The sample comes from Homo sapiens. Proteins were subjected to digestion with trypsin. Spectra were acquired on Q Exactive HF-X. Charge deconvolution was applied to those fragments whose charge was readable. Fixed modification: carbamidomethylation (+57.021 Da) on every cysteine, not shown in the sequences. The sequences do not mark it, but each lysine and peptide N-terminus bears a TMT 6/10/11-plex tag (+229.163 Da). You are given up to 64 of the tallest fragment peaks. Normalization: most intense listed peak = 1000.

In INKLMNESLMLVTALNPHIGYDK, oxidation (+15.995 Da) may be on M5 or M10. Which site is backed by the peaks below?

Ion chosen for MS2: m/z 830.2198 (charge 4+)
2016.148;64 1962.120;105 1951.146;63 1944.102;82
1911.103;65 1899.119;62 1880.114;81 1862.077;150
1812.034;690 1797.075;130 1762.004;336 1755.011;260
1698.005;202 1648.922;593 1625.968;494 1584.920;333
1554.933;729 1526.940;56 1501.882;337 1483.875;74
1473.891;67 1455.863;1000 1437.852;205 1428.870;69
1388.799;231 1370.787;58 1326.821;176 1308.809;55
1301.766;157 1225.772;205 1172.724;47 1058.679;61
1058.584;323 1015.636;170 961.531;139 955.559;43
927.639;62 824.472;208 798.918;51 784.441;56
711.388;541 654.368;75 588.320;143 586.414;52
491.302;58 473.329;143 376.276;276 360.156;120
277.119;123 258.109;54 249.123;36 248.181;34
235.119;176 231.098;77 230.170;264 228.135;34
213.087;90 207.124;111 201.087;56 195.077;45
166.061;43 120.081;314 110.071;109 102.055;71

M10 bears the modification, and the peptide is INKLMNESLM[+15.9949]LVTALNPHIGYDK. It is M10, and not M5, that fits b7 at 1301.766, b8 at 1388.799 and b9 at 1501.882.

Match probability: 99%
Peak assignments:
E immonium	102.055
H immonium	110.071
cleaved tag	230.170
y1	376.276
y2	491.302
y3	654.368
y4	711.388
y5	824.472
b4	927.639
y6	961.531
y7	1058.584
b5	1058.679
b6	1172.724
b7	1301.766
b8-H2O	1370.787
b8	1388.799
a9	1473.891
b9-H2O	1483.875
b9	1501.882
b10-CH4SO	1584.920
b10	1648.922
b11-CH4SO	1698.005
b11	1762.004
b12-CH4SO	1797.075
b13-H2O	1944.102
b13	1962.120